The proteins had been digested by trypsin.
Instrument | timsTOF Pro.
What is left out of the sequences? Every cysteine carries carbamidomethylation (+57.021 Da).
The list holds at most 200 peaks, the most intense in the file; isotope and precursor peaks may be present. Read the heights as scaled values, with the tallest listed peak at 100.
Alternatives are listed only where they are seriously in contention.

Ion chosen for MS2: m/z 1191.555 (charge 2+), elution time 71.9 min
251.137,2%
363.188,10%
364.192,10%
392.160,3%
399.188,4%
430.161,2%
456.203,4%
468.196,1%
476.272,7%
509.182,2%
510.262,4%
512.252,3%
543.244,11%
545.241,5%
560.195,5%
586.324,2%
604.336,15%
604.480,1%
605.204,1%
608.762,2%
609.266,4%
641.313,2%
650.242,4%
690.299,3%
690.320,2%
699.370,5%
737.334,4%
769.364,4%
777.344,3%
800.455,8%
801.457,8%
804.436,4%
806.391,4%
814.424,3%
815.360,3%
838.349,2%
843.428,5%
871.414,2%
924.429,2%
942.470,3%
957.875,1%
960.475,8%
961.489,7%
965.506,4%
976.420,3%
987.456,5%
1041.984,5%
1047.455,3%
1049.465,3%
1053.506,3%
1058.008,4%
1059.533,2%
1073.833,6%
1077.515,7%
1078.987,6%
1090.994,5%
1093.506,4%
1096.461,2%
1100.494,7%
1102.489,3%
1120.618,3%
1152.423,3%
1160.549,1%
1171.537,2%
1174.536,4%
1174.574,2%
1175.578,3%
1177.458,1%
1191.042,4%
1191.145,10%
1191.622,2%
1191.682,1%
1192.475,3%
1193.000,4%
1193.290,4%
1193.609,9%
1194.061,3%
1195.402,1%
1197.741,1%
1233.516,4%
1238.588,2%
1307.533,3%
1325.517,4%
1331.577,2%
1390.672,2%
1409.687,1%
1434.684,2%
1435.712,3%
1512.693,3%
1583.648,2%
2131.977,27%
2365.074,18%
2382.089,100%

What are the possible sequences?
AIDNEFSGNM(+15.99)IDVCPVGALTDK
Reliability: 99%
Also possible: none found

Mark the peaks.
363.188 → y3
476.272 → y4
604.336 → y6
800.455 → y8
960.475 → y9
1059.533 → y10
1174.574 → y11
1434.684 → y13
1041.984 → y19++
543.244 → b5
690.299 → b6
777.344 → b7
586.324 → y6-H2O
942.470 → y9-H2O
1090.994 → y20-NH3++
2382.089 → parent

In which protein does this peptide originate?
NADH dehydrogenase (BKM63_07135, A0A1J7CAB1), residues 194 to 215 (not unique: other genes encoding it, 1).

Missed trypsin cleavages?
There are none.

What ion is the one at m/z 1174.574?
The ion y11 accounts for m/z 1174.574: the last 11 residues (DVCPVGALTDK), charge 1+.